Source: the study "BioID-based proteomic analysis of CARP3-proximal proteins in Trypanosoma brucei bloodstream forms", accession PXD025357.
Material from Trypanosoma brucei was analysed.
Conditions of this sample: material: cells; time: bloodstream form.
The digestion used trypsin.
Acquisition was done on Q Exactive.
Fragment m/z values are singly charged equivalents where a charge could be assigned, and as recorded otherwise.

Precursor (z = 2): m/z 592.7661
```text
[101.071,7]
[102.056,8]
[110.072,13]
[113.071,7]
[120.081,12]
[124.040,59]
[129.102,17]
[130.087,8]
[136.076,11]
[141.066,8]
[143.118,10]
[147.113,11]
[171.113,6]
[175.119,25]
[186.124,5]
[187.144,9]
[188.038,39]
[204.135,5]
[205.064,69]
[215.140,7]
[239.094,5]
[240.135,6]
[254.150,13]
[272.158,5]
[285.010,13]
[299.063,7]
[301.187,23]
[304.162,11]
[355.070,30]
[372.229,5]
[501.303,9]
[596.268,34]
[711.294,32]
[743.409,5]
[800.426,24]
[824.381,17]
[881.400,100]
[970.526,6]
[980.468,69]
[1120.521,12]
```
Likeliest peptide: GM(+15.99)VGLDYEER
Reliability: 99%
Modifications: oxidation on M2
Chemical formula: C49H77N13O19S
Observed mass: 1183.518 Da
Residues whose order the peaks leave open: G1-M2, Y7-E8
Matched peaks:
102.056	imm E
136.076	imm Y
141.066	b2-CH4SO
143.118	int(GL-CO)
171.113	int(GL)
175.119	y1
205.064	b2
240.135	b3-CH4SO
304.162	y2
596.268	y4
711.294	y5
824.381	y6
881.400	y7
980.468	y8